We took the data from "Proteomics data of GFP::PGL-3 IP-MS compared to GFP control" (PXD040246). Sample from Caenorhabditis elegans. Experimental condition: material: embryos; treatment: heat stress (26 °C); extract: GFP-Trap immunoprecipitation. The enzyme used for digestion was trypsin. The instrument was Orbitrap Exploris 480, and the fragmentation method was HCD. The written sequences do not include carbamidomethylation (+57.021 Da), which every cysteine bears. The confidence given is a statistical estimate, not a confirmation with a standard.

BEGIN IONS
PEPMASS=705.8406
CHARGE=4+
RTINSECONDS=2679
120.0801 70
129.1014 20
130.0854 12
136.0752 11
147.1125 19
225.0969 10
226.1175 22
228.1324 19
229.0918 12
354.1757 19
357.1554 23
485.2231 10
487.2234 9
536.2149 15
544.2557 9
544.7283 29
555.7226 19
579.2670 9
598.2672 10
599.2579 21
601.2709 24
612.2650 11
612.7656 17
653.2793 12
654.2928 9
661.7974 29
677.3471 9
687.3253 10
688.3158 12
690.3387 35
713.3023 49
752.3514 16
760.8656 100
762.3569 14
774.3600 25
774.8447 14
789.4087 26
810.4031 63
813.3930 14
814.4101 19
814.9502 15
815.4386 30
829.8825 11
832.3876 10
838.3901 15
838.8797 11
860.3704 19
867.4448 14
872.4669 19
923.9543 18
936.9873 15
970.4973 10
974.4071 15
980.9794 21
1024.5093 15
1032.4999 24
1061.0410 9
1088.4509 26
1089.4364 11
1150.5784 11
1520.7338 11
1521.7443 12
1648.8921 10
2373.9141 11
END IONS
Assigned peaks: no assignments
Match: unidentified
Precursor neutral mass: 2819.333 Da